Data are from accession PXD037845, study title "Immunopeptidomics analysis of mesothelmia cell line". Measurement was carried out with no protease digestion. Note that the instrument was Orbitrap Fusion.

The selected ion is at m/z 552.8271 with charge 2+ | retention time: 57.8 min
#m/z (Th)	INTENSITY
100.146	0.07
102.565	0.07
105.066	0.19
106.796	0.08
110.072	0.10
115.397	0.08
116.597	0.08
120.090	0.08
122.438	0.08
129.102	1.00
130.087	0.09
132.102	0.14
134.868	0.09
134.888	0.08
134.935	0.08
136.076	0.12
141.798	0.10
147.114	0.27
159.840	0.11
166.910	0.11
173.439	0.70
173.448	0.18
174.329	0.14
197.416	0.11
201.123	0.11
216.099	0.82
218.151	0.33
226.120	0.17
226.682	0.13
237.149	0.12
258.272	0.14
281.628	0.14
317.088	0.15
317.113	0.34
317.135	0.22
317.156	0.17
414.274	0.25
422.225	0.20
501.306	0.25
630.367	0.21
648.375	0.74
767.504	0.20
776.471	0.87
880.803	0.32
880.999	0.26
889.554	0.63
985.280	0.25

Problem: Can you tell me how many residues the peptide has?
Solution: 10 amino acid residues.

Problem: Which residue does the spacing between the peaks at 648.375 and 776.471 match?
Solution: gap=128.096; residue=lysine (K); residue mass=128.095

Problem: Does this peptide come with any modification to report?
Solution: No modification to report.

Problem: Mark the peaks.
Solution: 147.114 y1 +K, 218.151 y2 +A, 414.274 y4 +PV, 501.306 y5 +S, 648.375 y6 +F, 776.471 y7 +K, 889.554 y8 +I, 216.099 b2 +SQ, 129.102 y1-H2O, 130.087 y1-NH3, 201.123 y2-NH3, 630.367 y6-H2O

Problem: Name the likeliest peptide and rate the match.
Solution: SQIKFSPVAK
Posterior probability: 99%

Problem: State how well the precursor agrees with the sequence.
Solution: A theoretical m/z of 552.8242 puts the error at +5.2 ppm.